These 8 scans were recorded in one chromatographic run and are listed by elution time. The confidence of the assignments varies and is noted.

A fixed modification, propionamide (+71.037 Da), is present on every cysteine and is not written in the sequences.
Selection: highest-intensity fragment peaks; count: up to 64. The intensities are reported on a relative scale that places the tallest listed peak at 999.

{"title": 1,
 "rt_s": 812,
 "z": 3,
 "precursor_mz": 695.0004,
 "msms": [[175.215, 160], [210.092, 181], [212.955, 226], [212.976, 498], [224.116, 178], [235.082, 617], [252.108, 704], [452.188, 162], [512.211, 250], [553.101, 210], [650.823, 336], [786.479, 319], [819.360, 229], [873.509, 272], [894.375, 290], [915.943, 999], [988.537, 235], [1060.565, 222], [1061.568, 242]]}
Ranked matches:
1) NHPGGSESQEADSGGGGVALKK picked at isotope +1 - good, 90%
Elemental formula: C84H136N28O34
Calculated monoisotopic mass: 2080.9774 Da
Taxon: Bos taurus
Explained peaks:
* 224.116 = a2
* 235.082 = b2-NH3
* 252.108 = b2
* 512.211 = b10²⁺
* 786.479 = y9
* 873.509 = y10
* 894.375 = b9
* 915.943 = y20²⁺
* 988.537 = y11

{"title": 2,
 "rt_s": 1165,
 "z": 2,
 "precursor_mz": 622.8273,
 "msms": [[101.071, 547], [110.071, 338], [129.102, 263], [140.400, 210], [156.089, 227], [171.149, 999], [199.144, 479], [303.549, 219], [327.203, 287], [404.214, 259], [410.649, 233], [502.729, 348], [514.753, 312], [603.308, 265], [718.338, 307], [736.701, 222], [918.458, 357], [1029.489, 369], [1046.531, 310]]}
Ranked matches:
1) VVQSIS[Formyl]AQQEK - good, 90%
Elemental formula: C52H89N15O20
Calculated monoisotopic mass: 1243.6408 Da
Taxon: Bos taurus
Explained peaks:
* 101.071 = immonium Q
* 129.102 = y1-H2O
* 171.149 = a2
* 199.144 = b2
* 327.203 = b3
* 404.214 = y3
* 514.753 = y9-H2O²⁺
* 603.308 = y5
* 718.338 = y6
* 918.458 = y8
* 1029.489 = y9-NH3

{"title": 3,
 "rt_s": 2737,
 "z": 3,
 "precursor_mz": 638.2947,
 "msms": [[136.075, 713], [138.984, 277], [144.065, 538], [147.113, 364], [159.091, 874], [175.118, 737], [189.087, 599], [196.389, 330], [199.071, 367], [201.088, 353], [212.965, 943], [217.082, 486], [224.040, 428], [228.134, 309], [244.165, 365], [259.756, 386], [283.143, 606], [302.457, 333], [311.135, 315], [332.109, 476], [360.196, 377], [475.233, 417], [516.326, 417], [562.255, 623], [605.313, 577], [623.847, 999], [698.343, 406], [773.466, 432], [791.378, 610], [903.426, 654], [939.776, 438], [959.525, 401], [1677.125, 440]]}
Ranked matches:
1) DTDAN[Deamidated]GEYSWASVGGVKR - good, 90%
Elemental formula: C81H121N23O31
Calculated monoisotopic mass: 1911.8599 Da
Explained peaks:
* 136.075 = immonium Y
* 159.091 = immonium W
* 175.118 = y1
* 189.087 = a2
* 199.071 = b2-H2O
* 217.082 = b2
* 332.109 = b3
* 516.326 = y5
* 605.313 = y11²⁺
* 698.343 = y13²⁺
* 773.466 = y8
* 791.378 = y15²⁺
* 959.525 = y9

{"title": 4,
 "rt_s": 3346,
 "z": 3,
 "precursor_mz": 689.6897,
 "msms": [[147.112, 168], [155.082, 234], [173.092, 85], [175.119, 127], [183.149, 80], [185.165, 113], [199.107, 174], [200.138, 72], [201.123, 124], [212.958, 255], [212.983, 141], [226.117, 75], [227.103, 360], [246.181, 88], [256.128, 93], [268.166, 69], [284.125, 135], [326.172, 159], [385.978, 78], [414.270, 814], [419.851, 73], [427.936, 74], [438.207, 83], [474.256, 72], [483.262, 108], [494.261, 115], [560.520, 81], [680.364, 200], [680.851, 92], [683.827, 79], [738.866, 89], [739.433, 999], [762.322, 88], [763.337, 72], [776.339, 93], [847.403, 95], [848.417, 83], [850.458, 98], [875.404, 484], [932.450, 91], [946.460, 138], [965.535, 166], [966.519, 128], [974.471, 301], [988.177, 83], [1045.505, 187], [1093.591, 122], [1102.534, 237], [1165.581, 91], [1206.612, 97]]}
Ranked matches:
1) AVGM[Dioxidation]HSFLVAGPEPLDPAVK - speculative, 35%
Explained peaks:
* 147.112 = y1
* 155.082 = internal-GP
* 199.107 = internal-PE-CO
* 200.138 = a3
* 226.117 = internal-AGP
* 227.103 = internal-PE
* 246.181 = y2
* 268.166 = internal-PAV
* 284.125 = internal-GPE
* 326.172 = internal-PLD
* 414.270 = y4
* 438.207 = b8²⁺
* 494.261 = internal-PLDPA
* 739.433 = y7
* 762.322 = b7
* 850.458 = y8-H2O
* 875.404 = b8
* 965.535 = y9
* 974.471 = b9
* 1045.505 = b10
* 1093.591 = y11
* 1102.534 = b11

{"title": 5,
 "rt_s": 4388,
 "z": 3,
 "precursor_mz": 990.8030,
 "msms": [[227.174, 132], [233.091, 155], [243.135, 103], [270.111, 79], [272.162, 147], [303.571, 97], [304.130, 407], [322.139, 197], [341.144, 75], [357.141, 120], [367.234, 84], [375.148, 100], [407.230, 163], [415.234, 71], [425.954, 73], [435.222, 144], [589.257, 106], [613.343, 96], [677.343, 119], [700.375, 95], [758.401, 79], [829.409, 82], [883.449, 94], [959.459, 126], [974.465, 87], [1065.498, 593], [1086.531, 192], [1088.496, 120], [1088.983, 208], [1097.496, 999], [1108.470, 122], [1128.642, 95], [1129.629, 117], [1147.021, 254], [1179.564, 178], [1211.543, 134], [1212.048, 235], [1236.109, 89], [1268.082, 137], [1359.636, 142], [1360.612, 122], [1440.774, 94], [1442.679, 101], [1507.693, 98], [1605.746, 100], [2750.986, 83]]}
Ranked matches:
1) YSALLEVPDGFTAVM[Oxidation]SADAWEERGPNK picked at isotope +1 - good, 90%
Elemental formula: C131H197N33O44S
Calculated monoisotopic mass: 2968.3913 Da
Taxon: Bos taurus
Explained peaks:
* 227.174 = internal-LL
* 233.091 = b2-H2O
* 243.135 = internal-LE
* 272.162 = internal-SAL
* 304.130 = b3-H2O
* 322.139 = b3
* 407.230 = a4
* 415.234 = y4
* 435.222 = b4
* 589.257 = internal-PDGFTA
* 677.343 = b6
* 700.375 = y6
* 758.401 = b7-H2O
* 829.409 = y7
* 1065.498 = y20-CH4SO²⁺
* 1086.531 = y9
* 1088.496 = y20-H2O²⁺
* 1088.983 = y20-NH3²⁺
* 1097.496 = y20²⁺
* 1147.021 = y21²⁺
* 1211.543 = y22²⁺
* 1212.048 = y22²⁺ 13C
* 1268.082 = y23²⁺
* 1359.636 = y12
* 1605.746 = y14

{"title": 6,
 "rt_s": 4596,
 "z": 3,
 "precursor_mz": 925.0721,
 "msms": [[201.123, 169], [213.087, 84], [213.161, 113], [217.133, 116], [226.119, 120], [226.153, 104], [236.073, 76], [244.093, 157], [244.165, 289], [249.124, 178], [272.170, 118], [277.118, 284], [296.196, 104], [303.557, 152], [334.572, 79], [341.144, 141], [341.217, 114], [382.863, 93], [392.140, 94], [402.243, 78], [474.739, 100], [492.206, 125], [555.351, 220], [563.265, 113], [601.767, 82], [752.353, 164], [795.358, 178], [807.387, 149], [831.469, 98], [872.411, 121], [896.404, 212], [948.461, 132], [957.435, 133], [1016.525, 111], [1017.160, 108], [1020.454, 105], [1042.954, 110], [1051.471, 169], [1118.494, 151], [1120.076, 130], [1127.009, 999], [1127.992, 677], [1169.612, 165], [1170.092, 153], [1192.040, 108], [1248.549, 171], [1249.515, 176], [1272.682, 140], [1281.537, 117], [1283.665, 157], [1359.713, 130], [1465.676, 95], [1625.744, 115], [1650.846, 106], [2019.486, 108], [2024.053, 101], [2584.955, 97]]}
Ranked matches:
1) FEDGAPAGDCLSEKETEDLMAWMR picked at isotope +1 - good, 90%
Elemental formula: C117H178N30O42S3
Calculated monoisotopic mass: 2771.1877 Da
Taxon: Bos taurus
Explained peaks:
* 226.119 = internal-GAP
* 244.093 = internal-DGA
* 249.124 = a2
* 277.118 = b2
* 341.144 = internal-DGAP
* 392.140 = b3
* 563.265 = y4
* 807.387 = y6
* 1042.954 = y17²⁺
* 1051.471 = y8
* 1118.494 = y19-NH3²⁺
* 1127.009 = y19²⁺
* 1248.549 = y22²⁺
* 1281.537 = y10
* 1625.744 = y13

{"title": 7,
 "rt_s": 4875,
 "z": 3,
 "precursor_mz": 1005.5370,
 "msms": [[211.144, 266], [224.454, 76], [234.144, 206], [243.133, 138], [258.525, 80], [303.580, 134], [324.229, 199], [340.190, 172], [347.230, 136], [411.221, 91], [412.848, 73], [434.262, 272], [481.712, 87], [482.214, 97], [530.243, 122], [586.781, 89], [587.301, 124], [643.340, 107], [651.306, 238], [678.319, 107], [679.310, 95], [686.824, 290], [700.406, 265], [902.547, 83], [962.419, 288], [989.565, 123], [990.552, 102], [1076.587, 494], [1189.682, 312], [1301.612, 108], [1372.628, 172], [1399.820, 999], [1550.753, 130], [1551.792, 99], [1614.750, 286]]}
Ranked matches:
1) KLTDENM[Oxidation]NPLEALEPILSSQNILSISK picked at isotope +1 - firm, 99%
Elemental formula: C130H221N33O46S
Calculated monoisotopic mass: 3012.5689 Da
Taxon: Bos taurus
Explained peaks:
* 211.144 = internal-PL
* 234.144 = y2
* 243.133 = internal-LE
* 324.229 = internal-PIL
* 347.230 = y3
* 411.221 = internal-PLEA
* 434.262 = y4
* 481.712 = b8²⁺
* 482.214 = b8²⁺ 13C
* 530.243 = b9²⁺
* 586.781 = b10²⁺
* 587.301 = b5
* 651.306 = b11²⁺
* 678.319 = b12-NH3²⁺
* 686.824 = b12²⁺
* 700.406 = y13²⁺
* 902.547 = y8
* 962.419 = b8
* 989.565 = y9
* 1076.587 = y10
* 1189.682 = y11
* 1301.612 = b11
* 1372.628 = b12
* 1399.820 = y13
* 1614.750 = b14

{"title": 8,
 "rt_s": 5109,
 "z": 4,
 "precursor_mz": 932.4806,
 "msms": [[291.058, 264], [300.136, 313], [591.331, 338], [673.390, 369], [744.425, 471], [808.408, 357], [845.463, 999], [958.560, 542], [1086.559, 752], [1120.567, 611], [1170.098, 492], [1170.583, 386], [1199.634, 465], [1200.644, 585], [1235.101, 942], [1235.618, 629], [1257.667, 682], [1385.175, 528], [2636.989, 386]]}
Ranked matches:
1) LGSELKLEDTLWTGLTDTHVQ[Deamidated]MPMAITAENLAVK - speculative, 20%
2) LGSELKLEDTLWTGLTDTHVQMPMAITAENLAVK picked at isotope +1 - speculative, 10%
Explained peaks, taking the likeliest candidate:
* 300.136 = internal-PMA
* 591.331 = b11-H2O²⁺
* 673.390 = y6
* 744.425 = y7
* 845.463 = y8
* 958.560 = y9
* 1086.559 = b10
* 1170.098 = b21²⁺
* 1199.634 = b11
* 1200.644 = b11 13C
* 1235.618 = b22²⁺
* 1257.667 = y12
* 1385.175 = b25²⁺

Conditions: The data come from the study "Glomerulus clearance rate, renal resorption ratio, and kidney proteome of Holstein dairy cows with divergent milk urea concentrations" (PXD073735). The sample under study is from Bos taurus. Sample conditions: strain: German Holstein; material: kidney cortex and medulla; medium: total mixed ration, 15% crude protein. The proteins underwent trypsin digestion. For these measurements the instrument was Q Exactive HF.